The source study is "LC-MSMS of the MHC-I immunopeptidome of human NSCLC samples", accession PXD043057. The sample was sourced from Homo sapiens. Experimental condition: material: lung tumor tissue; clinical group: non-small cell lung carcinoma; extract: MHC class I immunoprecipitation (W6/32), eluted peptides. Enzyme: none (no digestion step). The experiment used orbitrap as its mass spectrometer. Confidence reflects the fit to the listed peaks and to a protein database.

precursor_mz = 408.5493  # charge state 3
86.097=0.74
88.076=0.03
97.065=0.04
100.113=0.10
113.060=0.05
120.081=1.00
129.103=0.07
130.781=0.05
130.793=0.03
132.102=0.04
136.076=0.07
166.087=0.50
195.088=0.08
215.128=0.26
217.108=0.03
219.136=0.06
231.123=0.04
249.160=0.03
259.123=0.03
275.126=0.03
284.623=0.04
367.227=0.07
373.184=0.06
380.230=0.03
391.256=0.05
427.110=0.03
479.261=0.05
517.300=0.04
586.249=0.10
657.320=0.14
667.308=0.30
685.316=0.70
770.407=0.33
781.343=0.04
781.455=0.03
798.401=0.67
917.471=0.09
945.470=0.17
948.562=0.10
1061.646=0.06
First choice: HHHSSVIFIF
Certainty: very strong
Monoisotopic mass: 1222.6247 Da; Precursor mass error: +1.1 ppm; Matched intensity: 75%; Source protein: CD109 antigen (CD109, Q6YHK3); Residues: 1424-1433; Observed mass: 1222.626 Da
Peak labels: 120.081: F immonium; 86.097: L/I immonium; 685.316: b6; 798.401: b7; 166.087: y1; 770.407: a7; 667.308: b6-H2O; 945.470: b8; 657.320: a6; 586.249: b5; 917.471: a8; 284.623: b5-H2O^2+; 275.126: b2